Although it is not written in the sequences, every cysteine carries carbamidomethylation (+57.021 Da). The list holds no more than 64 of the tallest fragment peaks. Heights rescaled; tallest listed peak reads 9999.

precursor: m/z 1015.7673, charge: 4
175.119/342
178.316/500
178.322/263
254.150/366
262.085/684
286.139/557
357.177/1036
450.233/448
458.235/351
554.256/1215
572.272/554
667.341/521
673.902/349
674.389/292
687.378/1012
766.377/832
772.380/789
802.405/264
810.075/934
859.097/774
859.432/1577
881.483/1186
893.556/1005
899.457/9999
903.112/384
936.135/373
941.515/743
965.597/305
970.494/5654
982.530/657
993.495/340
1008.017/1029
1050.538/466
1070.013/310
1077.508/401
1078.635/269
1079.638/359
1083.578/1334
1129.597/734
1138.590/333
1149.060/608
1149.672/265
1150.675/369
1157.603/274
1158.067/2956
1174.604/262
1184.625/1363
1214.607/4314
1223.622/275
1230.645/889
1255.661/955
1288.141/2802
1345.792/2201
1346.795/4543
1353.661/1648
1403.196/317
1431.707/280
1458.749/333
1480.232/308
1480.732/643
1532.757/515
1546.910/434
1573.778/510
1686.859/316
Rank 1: TCPVRPPLEPQSVCHPITSSAIFMVATLAPDAVENVR
How sure: probable, 90%
PTMs: only the fixed ones | Formula: C177H287N49O54S3 | Calculated mass: 4059.0380 Da | Bond coverage: 14 of 36 | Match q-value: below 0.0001
Annotation: 899.457 (y(8)), 970.494 (y(9)), 1214.607 (b(22)²⁺), 1158.067 (b(21)²⁺), 1288.141 (b(23)²⁺), 1353.661 (b(24)²⁺), 859.432 (b(23)³⁺+i), 1184.625 (y(11)), 1083.578 (y(10)), 687.378 (y(6)), 1255.661 (y(12)), 810.075 (b(22)³⁺), 772.380 (b(21)³⁺), 859.097 (b(23)³⁺), 262.085 (b(2)), 1480.732 (b(27)-NH3²⁺), 1149.060 (b(21)-H2O²⁺), 286.139 (int. DAV), 1050.538 (b(9)), 450.233 (y(8)²⁺), 175.119 (y(1)), 1403.196 (b(25)²⁺), 1480.232 (b(27)-H2O²⁺), 802.405 (y(7))

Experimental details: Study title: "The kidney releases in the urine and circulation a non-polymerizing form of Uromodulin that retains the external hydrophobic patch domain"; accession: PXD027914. Sample conditions: organism: Homo sapiens; method: Orbitrap Fusion Lumos, trypsin digest, EThcD. Proteins were digested with trypsin. The data were collected using HCD fragmentation.